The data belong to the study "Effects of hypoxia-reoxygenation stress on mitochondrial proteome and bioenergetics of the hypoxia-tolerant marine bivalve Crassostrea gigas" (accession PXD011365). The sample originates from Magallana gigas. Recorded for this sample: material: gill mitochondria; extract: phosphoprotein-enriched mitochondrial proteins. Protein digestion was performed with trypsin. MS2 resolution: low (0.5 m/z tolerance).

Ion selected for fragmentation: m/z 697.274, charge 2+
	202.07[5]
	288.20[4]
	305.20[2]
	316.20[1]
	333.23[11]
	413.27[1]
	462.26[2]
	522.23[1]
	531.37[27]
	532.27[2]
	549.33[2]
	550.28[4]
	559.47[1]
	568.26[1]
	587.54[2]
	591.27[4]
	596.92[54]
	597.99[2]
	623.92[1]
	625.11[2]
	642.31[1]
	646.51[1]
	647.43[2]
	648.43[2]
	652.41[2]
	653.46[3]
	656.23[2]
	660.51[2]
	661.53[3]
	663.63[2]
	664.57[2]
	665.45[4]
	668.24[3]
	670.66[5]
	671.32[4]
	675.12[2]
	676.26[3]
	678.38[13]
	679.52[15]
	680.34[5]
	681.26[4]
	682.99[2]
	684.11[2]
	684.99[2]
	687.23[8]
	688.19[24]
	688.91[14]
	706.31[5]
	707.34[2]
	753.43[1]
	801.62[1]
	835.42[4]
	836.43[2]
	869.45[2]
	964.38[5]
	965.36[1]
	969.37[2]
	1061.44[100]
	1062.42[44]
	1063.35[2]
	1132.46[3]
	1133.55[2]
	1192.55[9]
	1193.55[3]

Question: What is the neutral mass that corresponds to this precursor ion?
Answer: 1392.533 Da. Working: subtract the proton mass 1.00728 from the m/z, then multiply by 2.

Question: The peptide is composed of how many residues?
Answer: It has 12 residues.

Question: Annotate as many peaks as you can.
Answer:
462.26,y4
591.27,y5
706.31,y6
835.42,y7
964.38,y8
1061.44,y9
333.23,b3
671.32,b6-NH3
305.20,a3
531.37,y9²⁺ or a5
707.34,y6 M+1
836.43,y7 M+1
965.36,y8 M+1
1062.42,y9 M+1

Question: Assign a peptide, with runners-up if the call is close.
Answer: ANM[Oxidation]PEEDEDAEK - secure

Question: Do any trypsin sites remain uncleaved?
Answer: None were missed.

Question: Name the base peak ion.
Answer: The peak at m/z 1061.44 is y9: the last 9 residues (PEEDEDAEK), charge 1+.